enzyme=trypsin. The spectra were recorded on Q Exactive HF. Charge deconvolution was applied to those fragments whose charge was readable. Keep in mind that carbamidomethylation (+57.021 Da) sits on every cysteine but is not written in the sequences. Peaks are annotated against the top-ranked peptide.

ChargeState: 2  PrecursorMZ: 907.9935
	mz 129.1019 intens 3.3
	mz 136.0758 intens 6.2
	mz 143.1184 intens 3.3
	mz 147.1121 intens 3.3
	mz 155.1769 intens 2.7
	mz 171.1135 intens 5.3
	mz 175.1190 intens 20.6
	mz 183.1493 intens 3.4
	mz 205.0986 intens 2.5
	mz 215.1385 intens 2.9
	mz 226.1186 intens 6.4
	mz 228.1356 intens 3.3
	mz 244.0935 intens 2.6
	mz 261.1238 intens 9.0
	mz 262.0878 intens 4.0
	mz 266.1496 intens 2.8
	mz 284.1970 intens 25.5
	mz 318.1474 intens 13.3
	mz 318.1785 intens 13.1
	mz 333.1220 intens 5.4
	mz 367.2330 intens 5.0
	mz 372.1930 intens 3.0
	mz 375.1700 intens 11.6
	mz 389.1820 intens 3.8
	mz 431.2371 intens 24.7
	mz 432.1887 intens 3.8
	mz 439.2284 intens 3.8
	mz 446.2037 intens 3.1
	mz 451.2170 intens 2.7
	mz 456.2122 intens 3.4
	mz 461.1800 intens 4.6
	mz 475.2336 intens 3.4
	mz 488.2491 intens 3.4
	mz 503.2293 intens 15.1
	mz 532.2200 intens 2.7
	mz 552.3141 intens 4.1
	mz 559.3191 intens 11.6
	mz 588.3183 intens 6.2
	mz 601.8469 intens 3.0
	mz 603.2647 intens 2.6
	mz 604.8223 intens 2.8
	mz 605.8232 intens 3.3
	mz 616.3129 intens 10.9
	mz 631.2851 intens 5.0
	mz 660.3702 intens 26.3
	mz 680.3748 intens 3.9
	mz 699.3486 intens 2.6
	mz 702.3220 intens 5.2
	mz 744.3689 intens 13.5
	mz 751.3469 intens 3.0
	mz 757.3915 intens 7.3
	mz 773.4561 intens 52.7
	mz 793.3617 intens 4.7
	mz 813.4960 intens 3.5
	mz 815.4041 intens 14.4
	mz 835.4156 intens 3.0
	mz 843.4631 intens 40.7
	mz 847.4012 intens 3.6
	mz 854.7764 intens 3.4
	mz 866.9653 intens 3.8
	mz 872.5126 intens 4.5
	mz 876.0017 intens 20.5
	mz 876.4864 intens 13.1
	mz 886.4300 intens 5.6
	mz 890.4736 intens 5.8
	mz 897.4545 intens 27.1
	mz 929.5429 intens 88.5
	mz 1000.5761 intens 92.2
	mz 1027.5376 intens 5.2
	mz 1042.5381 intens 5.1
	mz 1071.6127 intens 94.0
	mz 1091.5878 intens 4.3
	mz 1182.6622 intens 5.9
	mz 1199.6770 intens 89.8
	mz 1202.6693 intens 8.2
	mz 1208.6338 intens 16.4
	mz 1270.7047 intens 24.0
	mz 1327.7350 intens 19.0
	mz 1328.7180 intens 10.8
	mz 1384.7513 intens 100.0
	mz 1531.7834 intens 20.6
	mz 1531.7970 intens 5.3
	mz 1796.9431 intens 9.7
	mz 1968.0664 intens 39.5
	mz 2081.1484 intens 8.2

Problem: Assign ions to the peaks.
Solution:
143.1184  a2
171.1135  b2
175.1190  y1
215.1385  internal LT
228.1356  internal AGV
262.0878  internal M(ox)GG
284.1970  b3
318.1474  internal GIM(ox)
318.1785  y2
333.1220  internal M(ox)GGA
367.2330  b4-CH4SO
375.1700  internal GIM(ox)G
431.2371  b4
488.2491  b5
552.3141  b7-CH4SO
559.3191  y4
588.3183  a7
616.3129  b7
660.3702  y5
680.3748  b8-CH4SO
744.3689  b8
757.3915  y15-H2O++
773.4561  y6
815.4041  b9
872.5126  y7
886.4300  b10
929.5429  y8
1000.5761  y9
1042.5381  b12
1071.6127  y10
1182.6622  y11-NH3
1199.6770  y11
1270.7047  y12
1327.7350  y13
1384.7513  b15
1531.7834  y15

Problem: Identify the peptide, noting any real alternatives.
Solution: IGIM(ox)GGAQAAGVLTQIE(me)R
Confidence: highly likely, 90%
Close rivals: none in contention

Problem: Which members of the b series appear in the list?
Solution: b2, b3, b4, b5, b7, b8, b9, b10, b12 and b15.